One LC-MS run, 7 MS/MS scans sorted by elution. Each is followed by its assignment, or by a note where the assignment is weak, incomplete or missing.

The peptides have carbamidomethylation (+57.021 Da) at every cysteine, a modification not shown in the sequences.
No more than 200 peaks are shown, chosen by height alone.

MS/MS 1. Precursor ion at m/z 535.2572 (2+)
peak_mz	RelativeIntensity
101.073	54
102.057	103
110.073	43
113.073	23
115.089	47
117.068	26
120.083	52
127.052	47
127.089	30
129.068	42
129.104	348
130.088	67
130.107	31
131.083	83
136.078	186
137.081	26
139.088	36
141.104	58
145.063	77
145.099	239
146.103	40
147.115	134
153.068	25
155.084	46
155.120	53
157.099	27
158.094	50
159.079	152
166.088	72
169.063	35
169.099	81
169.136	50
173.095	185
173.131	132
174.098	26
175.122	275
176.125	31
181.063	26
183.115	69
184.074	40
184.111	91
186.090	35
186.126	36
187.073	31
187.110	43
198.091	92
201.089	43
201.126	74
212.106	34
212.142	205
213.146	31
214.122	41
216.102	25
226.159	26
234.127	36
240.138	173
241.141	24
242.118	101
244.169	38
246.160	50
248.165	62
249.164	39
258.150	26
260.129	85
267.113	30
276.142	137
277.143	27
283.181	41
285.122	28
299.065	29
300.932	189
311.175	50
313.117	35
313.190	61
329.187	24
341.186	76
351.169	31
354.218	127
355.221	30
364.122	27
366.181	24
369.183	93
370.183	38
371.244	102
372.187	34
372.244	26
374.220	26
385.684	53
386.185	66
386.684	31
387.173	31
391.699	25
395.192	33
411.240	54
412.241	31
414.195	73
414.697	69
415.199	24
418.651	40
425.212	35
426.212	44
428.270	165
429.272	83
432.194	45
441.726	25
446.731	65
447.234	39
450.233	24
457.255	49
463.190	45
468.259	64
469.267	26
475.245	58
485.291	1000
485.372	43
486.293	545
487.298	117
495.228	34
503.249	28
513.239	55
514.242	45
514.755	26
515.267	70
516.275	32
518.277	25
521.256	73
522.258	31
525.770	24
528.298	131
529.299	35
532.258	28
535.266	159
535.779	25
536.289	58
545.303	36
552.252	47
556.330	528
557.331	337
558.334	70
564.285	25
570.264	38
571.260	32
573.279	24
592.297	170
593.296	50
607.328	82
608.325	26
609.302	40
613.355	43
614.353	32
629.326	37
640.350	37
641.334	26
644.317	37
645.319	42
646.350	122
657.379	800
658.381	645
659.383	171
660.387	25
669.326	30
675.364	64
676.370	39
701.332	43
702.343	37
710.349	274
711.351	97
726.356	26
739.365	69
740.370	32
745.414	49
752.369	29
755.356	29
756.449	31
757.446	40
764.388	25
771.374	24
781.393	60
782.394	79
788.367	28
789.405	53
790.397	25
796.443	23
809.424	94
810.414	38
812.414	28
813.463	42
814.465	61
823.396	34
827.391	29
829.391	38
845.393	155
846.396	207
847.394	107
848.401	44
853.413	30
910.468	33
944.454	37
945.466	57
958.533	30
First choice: GSANFAM(+15.99)QAR with an M+1 precursor
Match confidence: 90%
Alternative assignments: none in contention
Intensity explained: 11%
Measured neutral mass: 1068.500 Da (M+1 peak)
Annotated peaks: 175.12 -> y1 | 592.30 -> y5 | 528.30 -> y5-CH4SO | 198.09 -> b3-H2O | 145.06 -> b2 | 521.26 -> y4 | 739.37 -> y6 | 675.36 -> y6-CH4SO | 101.07 -> immonium Q | 120.08 -> immonium F | 593.30 -> y5 13C | 158.09 -> y1-NH3 | 246.16 -> y2 | 457.26 -> y4-CH4SO | 127.05 -> b2-H2O | 676.37 -> y6-CH4SO 13C | 313.12 -> b4-NH3 | 529.30 -> y5-CH4SO 13C | 740.37 -> y6 13C | 522.26 -> y4 13C | 176.13 -> y1 13C | 853.41 -> y7 | 503.25 -> y4-H2O | 117.07 -> a2 | 374.22 -> y3 | 216.10 -> b3

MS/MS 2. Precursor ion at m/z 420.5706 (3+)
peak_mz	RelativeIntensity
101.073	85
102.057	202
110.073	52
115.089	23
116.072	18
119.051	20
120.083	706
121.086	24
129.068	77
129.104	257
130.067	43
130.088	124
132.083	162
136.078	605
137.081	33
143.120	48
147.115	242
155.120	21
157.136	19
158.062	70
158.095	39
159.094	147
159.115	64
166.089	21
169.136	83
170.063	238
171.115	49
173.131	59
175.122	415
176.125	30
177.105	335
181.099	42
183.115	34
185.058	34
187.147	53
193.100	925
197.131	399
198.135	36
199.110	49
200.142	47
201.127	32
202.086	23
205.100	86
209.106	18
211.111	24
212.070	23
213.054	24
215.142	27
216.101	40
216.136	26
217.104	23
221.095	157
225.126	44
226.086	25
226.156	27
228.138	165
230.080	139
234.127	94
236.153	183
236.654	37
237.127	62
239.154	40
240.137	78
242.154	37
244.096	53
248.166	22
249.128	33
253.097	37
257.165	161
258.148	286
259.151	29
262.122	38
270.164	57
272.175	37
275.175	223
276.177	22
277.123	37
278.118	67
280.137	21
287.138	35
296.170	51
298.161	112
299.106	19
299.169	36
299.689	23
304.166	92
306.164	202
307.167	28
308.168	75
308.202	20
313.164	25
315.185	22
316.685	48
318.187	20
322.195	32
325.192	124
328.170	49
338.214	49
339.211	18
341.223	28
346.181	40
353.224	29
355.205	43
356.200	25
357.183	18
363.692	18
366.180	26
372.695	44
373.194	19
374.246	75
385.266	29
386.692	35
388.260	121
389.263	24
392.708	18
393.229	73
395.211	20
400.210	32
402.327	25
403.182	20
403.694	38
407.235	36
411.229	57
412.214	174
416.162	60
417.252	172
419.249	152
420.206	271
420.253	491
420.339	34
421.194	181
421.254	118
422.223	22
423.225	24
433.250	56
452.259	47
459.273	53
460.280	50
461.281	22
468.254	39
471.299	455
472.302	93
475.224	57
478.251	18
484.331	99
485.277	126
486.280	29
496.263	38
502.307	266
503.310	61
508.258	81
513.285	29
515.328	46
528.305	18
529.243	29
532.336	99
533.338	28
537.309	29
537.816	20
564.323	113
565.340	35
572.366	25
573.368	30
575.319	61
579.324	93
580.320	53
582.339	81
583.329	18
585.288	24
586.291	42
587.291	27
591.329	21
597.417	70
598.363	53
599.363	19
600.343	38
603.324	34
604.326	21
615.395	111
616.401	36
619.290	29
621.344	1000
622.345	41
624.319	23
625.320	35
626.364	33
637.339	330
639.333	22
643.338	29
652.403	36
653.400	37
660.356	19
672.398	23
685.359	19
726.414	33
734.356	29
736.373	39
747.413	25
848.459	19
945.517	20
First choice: WKPTFEPVQK
Match confidence: 99%
Alternative assignments: none in contention
Intensity explained: 25%
Measured neutral mass: 1258.690 Da
Specificity: one end was not made by the enzyme
Annotated peaks: 120.08 -> immonium F | 471.30 -> y4 | 258.15 -> y2-NH3 | 129.10 -> y1-H2O | 147.12 -> y1 | 275.18 -> y2 | 102.06 -> immonium E | 236.15 -> y4(2+) | 257.17 -> y2-H2O | 159.09 -> immonium W | 325.19 -> int. PVQ | 130.09 -> y1-NH3 | 298.16 -> b2-NH3 | 472.30 -> y4 13C | 101.07 -> immonium Q | 582.34 -> y5-H2O | 374.25 -> y3 | 475.22 -> int. PTFE | 328.17 -> int. PTF-H2O | 346.18 -> int. PTF | 158.10 -> b2(2+) | 600.34 -> y5 | 496.26 -> b4-NH3 | 236.65 -> y4(2+) 13C | 386.69 -> b6-NH3(2+) | 259.15 -> y2-NH3 13C | 643.34 -> b5-NH3 | 537.31 -> y9(2+) | 513.29 -> b4 | 747.41 -> y6 | 121.09 -> immonium F 13C | 315.19 -> b2 | 276.18 -> y2 13C | 537.82 -> y9(2+) 13C | 945.52 -> y8 | 848.46 -> y7 | 660.36 -> b5 | 528.31 -> y9-H2O(2+)

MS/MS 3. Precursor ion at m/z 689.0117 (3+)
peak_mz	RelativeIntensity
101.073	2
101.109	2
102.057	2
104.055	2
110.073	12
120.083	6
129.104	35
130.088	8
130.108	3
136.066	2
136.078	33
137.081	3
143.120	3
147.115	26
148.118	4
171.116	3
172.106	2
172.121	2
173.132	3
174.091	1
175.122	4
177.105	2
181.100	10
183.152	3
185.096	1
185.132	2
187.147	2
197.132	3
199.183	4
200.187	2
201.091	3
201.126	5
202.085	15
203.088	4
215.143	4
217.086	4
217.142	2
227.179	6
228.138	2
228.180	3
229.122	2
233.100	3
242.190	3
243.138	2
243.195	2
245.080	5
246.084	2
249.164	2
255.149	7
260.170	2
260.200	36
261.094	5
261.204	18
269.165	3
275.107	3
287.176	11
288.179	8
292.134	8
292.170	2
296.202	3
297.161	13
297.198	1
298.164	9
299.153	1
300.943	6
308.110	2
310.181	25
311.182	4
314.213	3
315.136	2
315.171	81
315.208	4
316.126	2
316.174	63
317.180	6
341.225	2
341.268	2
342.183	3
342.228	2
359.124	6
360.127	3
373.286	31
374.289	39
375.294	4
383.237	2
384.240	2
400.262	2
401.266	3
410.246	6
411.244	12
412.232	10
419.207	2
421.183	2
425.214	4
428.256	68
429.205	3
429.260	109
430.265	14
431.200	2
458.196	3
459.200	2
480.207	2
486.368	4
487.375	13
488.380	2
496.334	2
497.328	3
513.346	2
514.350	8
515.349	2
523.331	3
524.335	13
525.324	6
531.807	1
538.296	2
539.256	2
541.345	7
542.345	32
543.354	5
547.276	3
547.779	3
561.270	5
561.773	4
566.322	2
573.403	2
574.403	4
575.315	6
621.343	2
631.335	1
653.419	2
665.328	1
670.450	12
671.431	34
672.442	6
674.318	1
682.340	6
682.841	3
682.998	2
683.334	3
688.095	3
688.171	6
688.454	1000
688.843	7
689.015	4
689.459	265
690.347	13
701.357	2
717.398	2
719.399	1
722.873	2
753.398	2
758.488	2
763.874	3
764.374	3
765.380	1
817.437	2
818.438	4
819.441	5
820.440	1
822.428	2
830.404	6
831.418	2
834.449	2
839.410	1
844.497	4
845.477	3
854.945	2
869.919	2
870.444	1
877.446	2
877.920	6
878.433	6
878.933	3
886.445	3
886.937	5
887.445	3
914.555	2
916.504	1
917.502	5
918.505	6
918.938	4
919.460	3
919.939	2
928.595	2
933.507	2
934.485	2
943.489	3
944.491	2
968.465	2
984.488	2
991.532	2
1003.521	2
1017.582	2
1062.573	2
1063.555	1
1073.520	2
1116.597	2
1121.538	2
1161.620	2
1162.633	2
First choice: KVCFFTSNHIEYIDYK with an M+1 precursor
Match confidence: 90%
Alternative assignments: none in contention
Intensity explained: 8%
Measured neutral mass: 2064.013 Da (M+1 peak)
Annotated peaks: 129.10 -> y1-H2O | 136.08 -> immonium Y | 147.12 -> y1 | 310.18 -> y2 | 110.07 -> immonium H | 130.09 -> y1-NH3 | 120.08 -> immonium F | 830.40 -> y6 | 877.92 -> b14(2+) | 561.27 -> b9(2+) | 561.77 -> b9(2+) 13C | 425.21 -> y3 | 311.18 -> y2 13C | 918.94 -> y14(2+) | 148.12 -> y1 13C | 683.33 -> y11-NH3(2+) | 763.87 -> b12(2+) | 943.49 -> y7 | 130.11 -> y1-H2O 13C | 137.08 -> immonium Y 13C | 764.37 -> b12(2+) 13C | 683.00 -> precursor-NH3(3+) | 292.17 -> y2-H2O | 968.47 -> y15(2+) | 101.11 -> a1 | 701.36 -> y5 | 944.49 -> y7 13C | 538.30 -> y4 | 1121.54 -> b9 | 102.06 -> immonium E

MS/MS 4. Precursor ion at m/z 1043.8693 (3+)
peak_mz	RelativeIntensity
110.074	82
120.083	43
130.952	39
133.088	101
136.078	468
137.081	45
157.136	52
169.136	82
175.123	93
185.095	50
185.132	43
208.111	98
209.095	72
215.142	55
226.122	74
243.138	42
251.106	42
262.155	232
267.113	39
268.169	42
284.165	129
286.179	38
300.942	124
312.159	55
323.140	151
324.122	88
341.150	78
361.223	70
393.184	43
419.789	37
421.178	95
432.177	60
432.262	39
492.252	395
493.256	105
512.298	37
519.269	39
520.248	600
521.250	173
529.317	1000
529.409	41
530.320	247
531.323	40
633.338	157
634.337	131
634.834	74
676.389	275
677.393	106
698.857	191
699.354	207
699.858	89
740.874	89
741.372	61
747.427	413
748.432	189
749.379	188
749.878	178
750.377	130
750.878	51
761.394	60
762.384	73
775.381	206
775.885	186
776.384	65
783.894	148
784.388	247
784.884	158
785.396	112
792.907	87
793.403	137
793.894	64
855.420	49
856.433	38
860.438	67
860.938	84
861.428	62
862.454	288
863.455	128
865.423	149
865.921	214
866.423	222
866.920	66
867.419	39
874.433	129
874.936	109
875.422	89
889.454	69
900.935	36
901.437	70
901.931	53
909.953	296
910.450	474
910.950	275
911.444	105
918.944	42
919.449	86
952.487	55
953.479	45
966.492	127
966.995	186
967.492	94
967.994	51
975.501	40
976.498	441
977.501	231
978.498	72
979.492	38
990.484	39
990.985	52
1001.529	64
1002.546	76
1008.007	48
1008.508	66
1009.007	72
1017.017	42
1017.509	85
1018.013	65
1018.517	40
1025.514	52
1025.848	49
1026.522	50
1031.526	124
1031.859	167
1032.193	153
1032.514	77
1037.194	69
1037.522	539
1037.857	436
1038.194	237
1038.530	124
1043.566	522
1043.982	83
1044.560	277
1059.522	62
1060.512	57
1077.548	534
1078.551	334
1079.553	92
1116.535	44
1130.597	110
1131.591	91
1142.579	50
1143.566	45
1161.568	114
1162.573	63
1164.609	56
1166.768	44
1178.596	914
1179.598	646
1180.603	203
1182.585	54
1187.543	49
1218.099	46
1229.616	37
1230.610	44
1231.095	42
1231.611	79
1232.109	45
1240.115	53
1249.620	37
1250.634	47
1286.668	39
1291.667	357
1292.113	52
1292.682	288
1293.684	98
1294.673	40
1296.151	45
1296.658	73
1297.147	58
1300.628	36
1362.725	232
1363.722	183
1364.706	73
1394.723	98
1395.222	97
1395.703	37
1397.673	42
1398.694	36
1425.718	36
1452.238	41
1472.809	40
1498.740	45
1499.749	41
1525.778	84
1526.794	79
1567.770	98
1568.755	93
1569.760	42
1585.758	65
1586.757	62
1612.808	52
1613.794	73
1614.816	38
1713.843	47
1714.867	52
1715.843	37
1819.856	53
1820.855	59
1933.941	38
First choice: QPDPVLQQLEHETSYAITTNDAFPAVSR with an M+2 precursor
Match confidence: 85%
Alternative assignments: QPDPVLQ(+0.98)QLEHETSYAITTNDAFPAVSR with an M+1 precursor (prob. 10%)
The extra dalton could be deamidation or an isotope peak.
Intensity explained: 68%
Measured neutral mass: 3128.586 Da (M+2 peak)
Annotated peaks, assuming the first: 529.32 -> y5 | 1178.60 -> y11 | 1179.60 -> y11 13C | 520.25 -> b5-NH3 | 1037.52 -> precursor-NH3(3+) | 1077.55 -> y10 | 910.45 -> b16-NH3(2+) | 136.08 -> immonium Y | 976.50 -> y9 | 1037.86 -> precursor-NH3(3+) 13C | 747.43 -> y7 | 1291.67 -> y12 | 1078.55 -> y10 13C | 909.95 -> b16-H2O(2+) | 862.45 -> y8 | 676.39 -> y6 | 910.95 -> b16-NH3(2+) 13C | 530.32 -> y5 13C | 1038.19 -> precursor-NH3(3+) 13C2 | 1362.73 -> y13 | 262.16 -> y2 | 977.50 -> y9 13C | 699.35 -> b12-NH3(2+) | 1180.60 -> y11 13C2 | 698.86 -> b12-H2O(2+) | 748.43 -> y7 13C | 749.38 -> b13-H2O(2+) | 967.00 -> b17-NH3(2+) | 1363.72 -> y13 13C | 749.88 -> b13-H2O(2+) 13C | 521.25 -> b5-NH3 13C | 633.34 -> b6-NH3 | 323.14 -> b3-H2O | 793.40 -> b14-H2O(2+) 13C | 634.34 -> b6-NH3 13C | 750.38 -> b13-H2O(2+) 13C2 | 874.43 -> b15-H2O(2+) | 863.46 -> y8 13C | 966.49 -> b17-H2O(2+) | 1038.53 -> precursor-NH3(3+) 13C3 | 1161.57 -> y11-NH3 | 1130.60 -> b10-H2O | 874.94 -> b15-H2O(2+) 13C | 677.39 -> y6 13C | 911.44 -> b16-NH3(2+) 13C2 | 208.11 -> b2-H2O | 421.18 -> b4-NH3 | 967.49 -> b17-NH3(2+) 13C | 175.12 -> y1 | 1079.55 -> y10 13C2 | 1131.59 -> b10-H2O 13C | 699.86 -> b12-NH3(2+) 13C | 324.12 -> b3-NH3 | 792.91 -> b14-H2O(2+) | 919.45 -> b16(2+) 13C | 1017.51 -> b18-NH3(2+) | 1525.78 -> y14 | 110.07 -> immonium H | 1526.79 -> y14 13C | 341.15 -> b3 | 1002.55 -> b9-NH3 | 226.12 -> b2 | 1296.66 -> y23(2+) 13C | 209.10 -> b2-NH3 | 978.50 -> y9 13C2 | 361.22 -> y3 | 889.45 -> b8-NH3 | 1037.19 -> precursor-H2O(3+) | 1018.01 -> b18-NH3(2+) 13C | 1585.76 -> b14-NH3 | 1162.57 -> y11-NH3 13C | 1059.52 -> y10-H2O | 1586.76 -> b14-NH3 13C | 432.18 -> int. TTND | 761.39 -> b7-NH3 | 1820.86 -> b16-NH3 13C | 1060.51 -> y10-NH3 | 312.16 -> int. DPV | 215.14 -> int. IT | 1182.59 -> b21-NH3(2+) | 1819.86 -> b16-NH3 | 1612.81 -> y15 | 990.99 -> y18(2+) 13C | 157.14 -> int. AI-CO | 750.88 -> b13-H2O(2+) 13C3 | 967.99 -> b17-NH3(2+) 13C2 | 1218.10 -> b22-NH3(2+) | 1296.15 -> y23(2+) | 1498.74 -> b13-NH3 | 137.08 -> immonium Y 13C | 1230.61 -> y22-H2O(2+) | 185.13 -> int. AI | 120.08 -> immonium F | 268.17 -> int. PAV | 1397.67 -> b12-NH3 | 251.11 -> int. SY | 918.94 -> b16(2+) | 1017.02 -> b18-H2O(2+) | 1231.10 -> y22-NH3(2+) | 243.14 -> int. LE | 1499.75 -> b13-NH3 13C | 531.32 -> y5 13C2 | 1018.52 -> b18-NH3(2+) 13C2 | 975.50 -> b17(2+) | 519.27 -> b5-H2O | 432.26 -> y4 | 990.48 -> y18(2+) | 267.11 -> int. EH | 286.18 -> int. AIT | 512.30 -> y5-NH3

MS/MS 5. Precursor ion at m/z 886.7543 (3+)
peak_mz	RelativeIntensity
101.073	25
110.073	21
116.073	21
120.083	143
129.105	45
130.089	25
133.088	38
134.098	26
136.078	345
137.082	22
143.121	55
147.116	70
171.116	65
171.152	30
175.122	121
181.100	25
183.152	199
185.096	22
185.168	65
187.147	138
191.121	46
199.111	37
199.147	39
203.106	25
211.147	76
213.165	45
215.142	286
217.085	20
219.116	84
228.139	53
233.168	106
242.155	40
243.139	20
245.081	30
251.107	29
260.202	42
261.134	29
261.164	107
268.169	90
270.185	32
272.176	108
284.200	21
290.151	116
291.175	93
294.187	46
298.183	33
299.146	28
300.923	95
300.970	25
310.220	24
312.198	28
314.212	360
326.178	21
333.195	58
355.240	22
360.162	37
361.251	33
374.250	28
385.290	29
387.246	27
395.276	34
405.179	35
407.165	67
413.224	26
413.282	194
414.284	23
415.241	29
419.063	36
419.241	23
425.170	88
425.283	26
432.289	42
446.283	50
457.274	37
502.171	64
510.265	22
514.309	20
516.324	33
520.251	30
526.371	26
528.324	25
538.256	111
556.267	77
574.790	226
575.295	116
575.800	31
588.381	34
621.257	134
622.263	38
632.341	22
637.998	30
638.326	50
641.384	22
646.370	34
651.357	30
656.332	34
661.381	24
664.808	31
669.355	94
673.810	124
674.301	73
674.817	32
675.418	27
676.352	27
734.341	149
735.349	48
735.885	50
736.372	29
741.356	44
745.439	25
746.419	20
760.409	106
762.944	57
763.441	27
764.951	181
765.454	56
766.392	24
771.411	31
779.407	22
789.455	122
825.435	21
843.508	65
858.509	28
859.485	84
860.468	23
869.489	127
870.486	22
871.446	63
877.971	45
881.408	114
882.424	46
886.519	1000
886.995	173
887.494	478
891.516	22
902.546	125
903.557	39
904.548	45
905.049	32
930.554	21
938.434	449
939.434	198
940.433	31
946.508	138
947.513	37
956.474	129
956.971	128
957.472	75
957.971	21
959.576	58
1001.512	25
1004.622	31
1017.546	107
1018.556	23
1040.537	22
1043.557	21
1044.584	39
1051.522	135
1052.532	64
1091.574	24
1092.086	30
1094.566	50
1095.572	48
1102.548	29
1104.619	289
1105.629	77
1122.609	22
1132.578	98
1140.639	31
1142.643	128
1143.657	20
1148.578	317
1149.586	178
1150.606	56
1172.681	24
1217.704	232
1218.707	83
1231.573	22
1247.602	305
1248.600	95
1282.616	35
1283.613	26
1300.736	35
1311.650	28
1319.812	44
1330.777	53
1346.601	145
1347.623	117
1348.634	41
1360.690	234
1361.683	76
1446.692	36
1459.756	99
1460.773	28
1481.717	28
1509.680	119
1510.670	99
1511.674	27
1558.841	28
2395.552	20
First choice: IFILHM(+15.99)DDTEDYPIGFLTDDDR with an M+1 precursor
Match confidence: 95%
Alternative assignments: none in contention
Intensity explained: 27%
Measured neutral mass: 2657.241 Da (M+1 peak)
Annotated peaks: 938.43 -> y8 | 136.08 -> immonium Y | 1148.58 -> y10 | 574.79 -> y10(2+) | 939.43 -> y8 13C | 1149.59 -> y10 13C | 734.34 -> y6 | 1346.60 -> b11 | 120.08 -> immonium F | 1051.52 -> y9 | 621.26 -> y5 | 673.81 -> b11(2+) | 175.12 -> y1 | 1509.68 -> b12 | 575.30 -> y10(2+) 13C | 290.15 -> y2 | 881.41 -> y7 | 261.16 -> b2 | 233.17 -> a2 | 268.17 -> int. PIG | 1052.53 -> y9 13C | 735.35 -> y6 13C | 622.26 -> y5 13C | 405.18 -> y3 | 1282.62 -> b11-CH4SO | 656.33 -> y11(2+) | 664.81 -> b11-H2O(2+) | 940.43 -> y8 13C2 | 575.80 -> y10(2+) 13C2 | 1102.55 -> b9 | 415.24 -> int. PIGF | 374.25 -> b3 | 1311.65 -> y11 | 1283.61 -> b11-CH4SO 13C | 528.32 -> int. PIGFL | 1231.57 -> b10 | 137.08 -> immonium Y 13C | 110.07 -> immonium H

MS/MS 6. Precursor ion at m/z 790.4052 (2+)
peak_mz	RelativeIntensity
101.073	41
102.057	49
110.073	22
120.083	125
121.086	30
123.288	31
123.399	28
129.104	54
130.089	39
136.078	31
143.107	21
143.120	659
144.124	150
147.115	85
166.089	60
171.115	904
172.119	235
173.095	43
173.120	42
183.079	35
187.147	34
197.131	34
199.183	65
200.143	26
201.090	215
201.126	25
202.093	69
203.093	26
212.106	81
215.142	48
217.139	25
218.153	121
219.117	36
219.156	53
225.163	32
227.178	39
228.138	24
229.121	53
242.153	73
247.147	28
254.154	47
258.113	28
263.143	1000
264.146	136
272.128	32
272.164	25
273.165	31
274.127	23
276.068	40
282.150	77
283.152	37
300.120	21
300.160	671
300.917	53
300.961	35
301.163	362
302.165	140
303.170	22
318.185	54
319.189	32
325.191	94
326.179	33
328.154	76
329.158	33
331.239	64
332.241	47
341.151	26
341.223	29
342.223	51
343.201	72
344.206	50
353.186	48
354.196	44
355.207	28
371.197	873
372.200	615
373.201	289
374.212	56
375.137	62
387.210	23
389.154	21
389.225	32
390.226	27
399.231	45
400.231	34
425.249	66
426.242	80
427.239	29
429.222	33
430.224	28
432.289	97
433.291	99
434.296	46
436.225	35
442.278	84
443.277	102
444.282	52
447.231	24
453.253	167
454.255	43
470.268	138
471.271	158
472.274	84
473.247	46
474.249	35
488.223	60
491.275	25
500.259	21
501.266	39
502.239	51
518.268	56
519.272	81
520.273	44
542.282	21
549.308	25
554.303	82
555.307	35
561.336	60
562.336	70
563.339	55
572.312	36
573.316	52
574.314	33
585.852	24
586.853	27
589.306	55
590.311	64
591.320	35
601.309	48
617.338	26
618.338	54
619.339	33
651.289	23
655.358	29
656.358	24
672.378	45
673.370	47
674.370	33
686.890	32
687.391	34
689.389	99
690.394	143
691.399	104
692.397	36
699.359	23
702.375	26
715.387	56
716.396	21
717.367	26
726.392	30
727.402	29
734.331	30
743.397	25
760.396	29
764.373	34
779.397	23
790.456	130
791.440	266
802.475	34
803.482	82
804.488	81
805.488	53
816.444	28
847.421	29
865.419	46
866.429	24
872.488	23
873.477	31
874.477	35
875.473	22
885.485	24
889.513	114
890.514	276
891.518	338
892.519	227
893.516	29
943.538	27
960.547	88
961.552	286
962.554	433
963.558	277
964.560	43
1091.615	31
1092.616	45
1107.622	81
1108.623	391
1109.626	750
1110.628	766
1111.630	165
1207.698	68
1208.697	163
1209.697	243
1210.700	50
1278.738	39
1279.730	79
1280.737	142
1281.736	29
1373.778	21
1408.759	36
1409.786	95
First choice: LICDVYTPNLQPF
Match confidence: 70%
Alternative assignments: something unlisted (prob. 30%)
Measured neutral mass: 1578.796 Da
Annotated peaks: 263.14 -> y2 | 264.15 -> y2 13C | 120.08 -> immonium F | 199.18 -> a2 | 166.09 -> y1 | 715.39 -> y6 | 618.34 -> y5 | 573.32 -> a5 | 502.24 -> b4 | 601.31 -> b5 | 865.42 -> b7 | 101.07 -> immonium Q | 227.18 -> b2 | 764.37 -> b6 | 619.34 -> y5 13C | 574.31 -> a5 13C | 136.08 -> immonium Y | 121.09 -> immonium F 13C | 866.43 -> b7 13C | 387.21 -> b3 | 716.40 -> y6 13C

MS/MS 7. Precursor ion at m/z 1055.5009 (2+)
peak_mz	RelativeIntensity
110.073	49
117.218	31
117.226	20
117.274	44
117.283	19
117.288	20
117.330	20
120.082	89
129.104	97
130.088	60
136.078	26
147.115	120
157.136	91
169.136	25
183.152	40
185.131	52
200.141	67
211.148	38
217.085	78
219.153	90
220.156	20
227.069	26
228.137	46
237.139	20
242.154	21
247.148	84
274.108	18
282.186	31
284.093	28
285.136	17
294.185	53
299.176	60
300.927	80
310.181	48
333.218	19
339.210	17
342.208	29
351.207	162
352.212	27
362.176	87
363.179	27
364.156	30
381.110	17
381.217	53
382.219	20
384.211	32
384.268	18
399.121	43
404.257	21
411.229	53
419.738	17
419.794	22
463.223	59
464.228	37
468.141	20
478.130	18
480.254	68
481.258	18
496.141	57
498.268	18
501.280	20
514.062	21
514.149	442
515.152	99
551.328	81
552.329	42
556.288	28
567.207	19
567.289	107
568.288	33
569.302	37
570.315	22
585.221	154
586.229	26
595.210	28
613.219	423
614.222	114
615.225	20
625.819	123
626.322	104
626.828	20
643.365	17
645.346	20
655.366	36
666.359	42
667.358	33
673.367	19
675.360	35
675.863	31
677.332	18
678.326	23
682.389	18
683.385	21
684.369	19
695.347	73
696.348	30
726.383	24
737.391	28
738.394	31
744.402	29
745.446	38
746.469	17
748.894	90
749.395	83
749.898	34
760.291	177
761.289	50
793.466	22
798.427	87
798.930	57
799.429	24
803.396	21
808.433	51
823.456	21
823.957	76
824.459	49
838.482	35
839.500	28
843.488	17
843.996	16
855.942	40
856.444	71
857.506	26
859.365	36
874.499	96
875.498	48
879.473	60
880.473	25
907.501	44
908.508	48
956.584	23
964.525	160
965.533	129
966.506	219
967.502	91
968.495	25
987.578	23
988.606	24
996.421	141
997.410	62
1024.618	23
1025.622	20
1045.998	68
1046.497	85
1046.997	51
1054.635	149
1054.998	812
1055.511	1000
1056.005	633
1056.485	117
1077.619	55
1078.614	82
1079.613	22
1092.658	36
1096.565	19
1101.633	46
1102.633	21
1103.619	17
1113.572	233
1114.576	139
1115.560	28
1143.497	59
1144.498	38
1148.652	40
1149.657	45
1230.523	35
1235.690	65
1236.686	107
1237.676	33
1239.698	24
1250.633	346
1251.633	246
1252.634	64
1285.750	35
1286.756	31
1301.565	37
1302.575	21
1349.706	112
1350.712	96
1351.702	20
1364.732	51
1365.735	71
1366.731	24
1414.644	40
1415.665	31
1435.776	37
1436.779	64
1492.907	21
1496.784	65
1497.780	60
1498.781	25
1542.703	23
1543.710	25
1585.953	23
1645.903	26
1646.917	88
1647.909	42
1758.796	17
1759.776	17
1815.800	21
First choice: none found
Measured neutral mass: 2108.987 Da

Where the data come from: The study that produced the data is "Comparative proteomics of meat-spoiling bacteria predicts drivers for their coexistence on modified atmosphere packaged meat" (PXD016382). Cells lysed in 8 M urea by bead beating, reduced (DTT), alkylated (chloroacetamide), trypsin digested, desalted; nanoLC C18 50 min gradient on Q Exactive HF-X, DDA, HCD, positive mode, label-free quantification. Digest: trypsin. The fragmentation method was HCD, and the measurements were made on Q Exactive HF-X.